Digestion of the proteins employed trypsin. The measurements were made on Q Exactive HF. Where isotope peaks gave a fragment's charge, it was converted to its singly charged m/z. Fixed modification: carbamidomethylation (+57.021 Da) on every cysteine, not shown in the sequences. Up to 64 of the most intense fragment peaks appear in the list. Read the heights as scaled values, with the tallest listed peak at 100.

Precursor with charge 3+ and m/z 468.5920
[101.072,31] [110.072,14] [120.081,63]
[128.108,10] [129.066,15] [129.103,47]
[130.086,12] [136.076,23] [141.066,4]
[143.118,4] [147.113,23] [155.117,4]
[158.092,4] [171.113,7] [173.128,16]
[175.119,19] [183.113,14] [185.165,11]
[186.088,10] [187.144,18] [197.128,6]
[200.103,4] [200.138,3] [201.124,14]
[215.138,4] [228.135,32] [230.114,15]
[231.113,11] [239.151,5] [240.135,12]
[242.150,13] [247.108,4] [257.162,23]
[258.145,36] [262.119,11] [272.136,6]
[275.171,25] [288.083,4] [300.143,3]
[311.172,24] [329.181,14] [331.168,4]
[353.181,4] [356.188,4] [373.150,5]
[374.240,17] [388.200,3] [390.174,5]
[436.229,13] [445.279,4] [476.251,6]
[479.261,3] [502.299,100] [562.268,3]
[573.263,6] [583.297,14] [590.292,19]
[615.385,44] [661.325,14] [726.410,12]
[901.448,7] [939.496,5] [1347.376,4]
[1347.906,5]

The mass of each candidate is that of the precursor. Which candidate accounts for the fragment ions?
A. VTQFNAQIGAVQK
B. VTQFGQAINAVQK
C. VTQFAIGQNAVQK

Final answer: A, VTQFNAQIGAVQK.

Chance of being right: 0.99
Interpreted peaks: 101.072 imm Q, 120.081 imm F, 129.066 GA internal, 129.103 y(1)-H2O, 130.086 y(1)-NH3, 143.118 IG-CO internal, 147.113 y(1), 158.092 NA-CO internal, 171.113 IG internal, 173.128 a(2), 183.113 b(2)-H2O, 186.088 NA internal, 200.103 AQ internal, 200.138 VQ-CO internal, 201.124 b(2), 228.135 VQ internal, 230.114 TQ internal, 242.150 QI internal, 257.162 y(2)-H2O, 258.145 y(2)-NH3, 262.119 FN internal, 275.171 y(2), 311.172 b(3)-H2O, 329.181 b(3), 374.240 y(3), 390.174 QFN internal, 445.279 y(4), 476.251 b(4), 502.299 y(5), 573.263 b(5)-NH3, 590.292 b(5), 615.385 y(6), 661.325 b(6), 726.410 y(7)-NH3